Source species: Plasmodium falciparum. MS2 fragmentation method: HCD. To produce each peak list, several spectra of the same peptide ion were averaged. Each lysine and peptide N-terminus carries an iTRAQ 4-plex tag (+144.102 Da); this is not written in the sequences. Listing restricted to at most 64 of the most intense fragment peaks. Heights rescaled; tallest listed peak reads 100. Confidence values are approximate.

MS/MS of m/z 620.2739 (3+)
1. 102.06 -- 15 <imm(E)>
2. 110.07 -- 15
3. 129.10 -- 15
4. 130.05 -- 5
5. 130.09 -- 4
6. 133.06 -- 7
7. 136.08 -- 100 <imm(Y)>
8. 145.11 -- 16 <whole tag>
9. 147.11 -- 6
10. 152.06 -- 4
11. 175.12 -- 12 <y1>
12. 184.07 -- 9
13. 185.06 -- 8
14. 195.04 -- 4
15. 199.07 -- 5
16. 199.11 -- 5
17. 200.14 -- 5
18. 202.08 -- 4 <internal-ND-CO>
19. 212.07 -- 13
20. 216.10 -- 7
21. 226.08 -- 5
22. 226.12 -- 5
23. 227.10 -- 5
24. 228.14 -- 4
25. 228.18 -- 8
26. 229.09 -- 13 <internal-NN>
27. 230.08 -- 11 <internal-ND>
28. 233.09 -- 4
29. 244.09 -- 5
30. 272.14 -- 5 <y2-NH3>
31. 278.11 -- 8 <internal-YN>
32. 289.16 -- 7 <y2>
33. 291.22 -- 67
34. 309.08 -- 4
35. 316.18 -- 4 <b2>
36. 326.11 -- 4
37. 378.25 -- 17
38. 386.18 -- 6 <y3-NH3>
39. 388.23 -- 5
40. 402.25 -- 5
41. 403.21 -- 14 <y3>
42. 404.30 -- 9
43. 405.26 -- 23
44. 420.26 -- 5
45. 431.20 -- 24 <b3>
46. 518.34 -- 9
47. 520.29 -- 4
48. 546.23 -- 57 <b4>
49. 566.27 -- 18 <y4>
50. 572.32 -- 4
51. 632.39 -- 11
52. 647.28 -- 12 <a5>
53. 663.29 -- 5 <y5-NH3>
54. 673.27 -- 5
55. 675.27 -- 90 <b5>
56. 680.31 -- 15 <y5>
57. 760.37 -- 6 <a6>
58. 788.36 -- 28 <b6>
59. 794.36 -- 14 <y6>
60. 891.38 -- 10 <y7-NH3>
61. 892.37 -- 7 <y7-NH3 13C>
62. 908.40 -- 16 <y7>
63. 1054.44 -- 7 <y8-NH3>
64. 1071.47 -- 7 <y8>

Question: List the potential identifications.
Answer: GNDDEIYNNNYNNR
Confidence in the match: confident, 99%
Competing matches: none close